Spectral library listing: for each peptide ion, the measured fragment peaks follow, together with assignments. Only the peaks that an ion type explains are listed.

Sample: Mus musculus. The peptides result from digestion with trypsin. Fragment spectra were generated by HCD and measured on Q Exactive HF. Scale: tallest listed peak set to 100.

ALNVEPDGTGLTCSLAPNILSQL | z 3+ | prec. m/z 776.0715
101.071	14	immonium Q
132.102	20	y1+
157.133	28	a2+
185.128	31	b2+
216.098	47	int(GTG)
242.150	33	y2-H2O+
243.133	29	y2-NH3+
260.160	23	y2+
283.139	11	int(APN)
299.171	84	b3+
325.187	100	int(PNI)
329.183	9	y3-H2O+
330.165	24	y3-NH3+
343.160	21	int(NVE)
347.192	23	y3+
370.245	30	a4+
396.223	21	int(LAPN)
398.240	52	b4+
438.272	40	int(PNIL)
499.287	13	a5+
510.251	18	b5-NH3+
525.306	17	int(PNILS)
527.283	56	b5+
541.261	18	int(PDGTGL)
767.437	12	y7-NH3+
784.455	57	y7+
855.495	23	y8+
954.445	18	b10+
1067.541	17	b11+
1340.624	19	b14-H2O+
1358.623	8	b14+
Confidence: near certain

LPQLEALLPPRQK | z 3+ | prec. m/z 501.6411
101.071	5	immonium Q
102.055	4	immonium E
129.102	21	y1-H2O+
130.086	10	y1-NH3+
147.113	17	y1+
183.149	10	a2+
211.144	7	b2+
313.192	38	y5++
314.170	6	int(LEA)
339.203	10	b3+
463.945	7	y12+++
464.281	7	y12+++ isotope
468.246	12	int(PQLE)
528.326	29	y4+
539.281	16	int(PQLEA)
608.347	5	y5-NH3+
624.370	7	a6+
625.377	100	y5+
652.368	37	b6+
737.456	8	a7+
738.456	14	y6+
765.449	12	b7+
922.574	4	y8+
Confidence: near certain

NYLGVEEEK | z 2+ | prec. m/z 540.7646
102.055	4	immonium E
129.102	23	y1-H2O+
130.086	8	y1-NH3+
136.076	44	immonium Y
143.118	4	int(LG-CO)
147.113	19	y1+
157.097	7	int(GV)
171.113	5	int(LG)
201.123	14	int(VE-CO)
229.118	6	int(VE)
241.081	3	int(EE-H2O)
250.119	100	a2+
258.145	10	y2-H2O+
259.092	6	int(EE)
261.087	6	b2-NH3+
276.156	13	y2+
278.114	24	b2+
286.139	4	int(GVE)
373.187	4	b3-H2O+
374.171	4	b3-NH3+
387.186	11	y3-H2O+
388.135	5	int(EEE)
391.198	17	b3+
405.197	8	y3+
415.182	5	int(GVEE)
516.227	7	y4-H2O+
532.250	7	precursor-NH3++
534.239	14	y4+
633.308	6	y5+
672.321	4	y6-H2O+
690.331	67	y6+
803.414	56	y7+
966.468	3	y8+
Confidence: near certain

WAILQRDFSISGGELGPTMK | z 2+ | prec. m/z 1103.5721
102.055	15	immonium E
120.081	47	immonium F
129.102	49	y1-H2O+
130.087	14	y1-NH3+
147.113	49	y1+
155.082	15	int(GP)
243.133	16	int(EL)
256.131	18	int(GPT)
258.123	33	b2+
278.154	21	y2+
331.127	17	int(SGGE)
371.206	18	b3+
476.255	56	y4+
533.278	100	y5+
646.360	43	y6+
883.478	27	b7+
889.456	21	y9+
975.008	33	y18++
976.474	48	y10+
1072.535	23	y11-NH3+
1094.563	93	precursor-H2O++
1117.568	22	b9+
1176.577	29	y12+
1230.658	68	b10+
1323.669	28	y13+
1560.771	59	b14+
1673.860	61	b15+
1730.887	58	b16+
Confidence: near certain

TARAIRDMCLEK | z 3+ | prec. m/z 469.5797
102.055	31	immonium E
104.053	7	immonium M
129.102	100	y1-H2O+
130.086	88	y1-NH3+
145.097	10	a2+
147.113	76	y1+
173.092	6	b2+
258.144	19	y2-H2O+
276.155	8	y2+
341.228	13	int(RAI)
392.724	31	b7++
458.243	9	b8++
463.577	8	precursor-H2O+++
463.909	13	precursor-H2O+++ isotope
501.236	5	b9-NH3++
509.749	59	b9++
566.292	47	b10++
609.303	15	y10-NH3++
630.813	82	b11++
644.832	7	y11-NH3++
767.413	6	b7-NH3+
1001.465	11	b9-NH3+
Confidence: near certain